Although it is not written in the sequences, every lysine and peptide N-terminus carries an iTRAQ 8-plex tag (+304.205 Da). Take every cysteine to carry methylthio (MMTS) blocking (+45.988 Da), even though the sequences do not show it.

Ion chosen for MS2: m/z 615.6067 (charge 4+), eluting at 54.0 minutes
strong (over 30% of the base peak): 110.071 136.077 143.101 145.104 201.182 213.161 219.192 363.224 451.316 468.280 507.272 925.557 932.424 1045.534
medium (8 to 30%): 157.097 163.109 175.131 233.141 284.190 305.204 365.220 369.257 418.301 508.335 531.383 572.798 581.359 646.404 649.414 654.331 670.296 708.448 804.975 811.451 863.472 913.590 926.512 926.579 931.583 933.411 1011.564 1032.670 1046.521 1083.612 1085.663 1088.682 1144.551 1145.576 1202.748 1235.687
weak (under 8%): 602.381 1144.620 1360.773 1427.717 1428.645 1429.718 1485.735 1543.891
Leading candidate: SDFYDIVLVATPLNRK
How sure: 0.90
Modified residues: only the fixed ones; Chemical formula: C99[13C]14H183N27[15N]2O31; Monoisotopic mass: 2458.4045 Da; Error: -2.8 ppm; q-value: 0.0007; Taxon: Homo sapiens; Neutral mass: 2458.398 Da; Residues whose order the peaks leave open: S1-D2, Y4-D5, V7-L8, V9-T11, P12-R15
Ion assignments: {"imm(Y)": 136.077, "y(1)": 451.316, "b(2)": 507.272, "y(9)-H2O^2": 649.414, "b(3)": 654.331, "y(5)": 931.583, "b(5)": 932.424, "b(6)": 1045.534, "y(7)-H2O": 1085.663, "y(8)": 1202.748}

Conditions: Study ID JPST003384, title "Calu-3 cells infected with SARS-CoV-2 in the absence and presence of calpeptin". The sample analysed here came from Homo sapiens. Conditions of this sample: strain: Calu-3; material: cells. Enzyme used for proteolysis: trypsin. Data acquired on TripleTOF 5600.